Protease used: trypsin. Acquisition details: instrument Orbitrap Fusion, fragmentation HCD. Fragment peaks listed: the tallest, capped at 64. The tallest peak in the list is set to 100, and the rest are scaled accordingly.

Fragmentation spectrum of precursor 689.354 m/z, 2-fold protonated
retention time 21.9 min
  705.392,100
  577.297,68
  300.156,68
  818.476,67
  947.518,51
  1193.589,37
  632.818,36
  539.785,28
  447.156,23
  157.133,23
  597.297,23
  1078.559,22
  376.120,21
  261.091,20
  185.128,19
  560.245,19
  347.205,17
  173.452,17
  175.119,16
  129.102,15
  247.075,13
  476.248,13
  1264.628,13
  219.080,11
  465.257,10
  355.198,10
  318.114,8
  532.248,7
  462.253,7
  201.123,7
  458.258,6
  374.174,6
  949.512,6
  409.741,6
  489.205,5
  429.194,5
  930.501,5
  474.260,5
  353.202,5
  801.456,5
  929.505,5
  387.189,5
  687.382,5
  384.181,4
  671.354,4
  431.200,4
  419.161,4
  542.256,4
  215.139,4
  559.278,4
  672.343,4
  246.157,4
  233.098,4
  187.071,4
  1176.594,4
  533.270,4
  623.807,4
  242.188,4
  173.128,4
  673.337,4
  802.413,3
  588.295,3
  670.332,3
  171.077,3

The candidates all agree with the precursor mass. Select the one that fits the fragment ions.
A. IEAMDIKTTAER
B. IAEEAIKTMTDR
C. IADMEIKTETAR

The answer is C, IADMEIKTETAR. Compare the matched b and y ions: 10 for A, 6 for B and 21 for C.

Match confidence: confident
Explained peaks: y1 (175.119), y2 (246.157), y3 (347.205), y4 (476.248), y5 (577.297), y6 (705.392), y6++ (353.202), y7 (818.476), y7++ (409.741), y8 (947.518), y8++ (474.260), y9 (1078.559), y9++ (539.785), y10 (1193.589), y10++ (597.297), y11 (1264.628), y11++ (632.818), b2 (185.128), b3 (300.156), b4 (431.200), b5 (560.245), y6-H2O (687.382), y7-NH3 (801.456), y8-H2O (929.505), y8-NH3 (930.501), y8-H2O++ (465.257), y10-H2O++ (588.295), y11-H2O++ (623.807), a2 (157.133), a5 (532.248), AD internal (187.071), DM-CO internal (219.080), ME-CO internal (233.098), IK internal (242.188), DM internal (247.075), ME internal (261.091), ADM internal (318.114), MEI internal (374.174), DME internal (376.120), ADME internal (447.156), DMEI internal (489.205)